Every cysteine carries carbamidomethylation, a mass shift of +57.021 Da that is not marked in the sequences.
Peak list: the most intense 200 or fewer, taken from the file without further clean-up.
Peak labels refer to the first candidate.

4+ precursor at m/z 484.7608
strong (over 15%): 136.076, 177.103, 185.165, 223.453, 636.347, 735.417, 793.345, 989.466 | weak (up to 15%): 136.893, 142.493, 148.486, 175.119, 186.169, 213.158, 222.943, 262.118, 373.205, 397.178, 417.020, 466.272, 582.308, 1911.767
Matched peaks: 175.119 y1 +R, 636.347 y5, 735.417 y6 +V, 466.272 y8++ +PV, 213.158 b2 +IV, 185.165 a2, 186.169 a2 M+1
Top hit: IVAAQPHGCAPVVDAFKR
ID confidence: 90%
Modified residues: only the fixed ones
Formula: C86H138N26O23S
Error: -0.4 ppm
Cleavages seen: 5 of 17
Species: Nitrososphaera viennensis
Neutral mass: 1935.014 Da
Order taken from the database: I1-V2, A3-A10, P11-V12, D14-K17

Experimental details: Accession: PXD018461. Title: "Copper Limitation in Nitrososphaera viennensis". Sample origin: Nitrososphaera viennensis EN76. Experimental condition: strain: EN76; material: cells; treatment: copper limitation (TETA chelator); time: 13 days; extract: TRIzol protein extract. Proteolytic enzyme: trypsin. Which instrument? Q Exactive Plus. Fragments with a clear isotope pattern were recalculated as singly charged ions.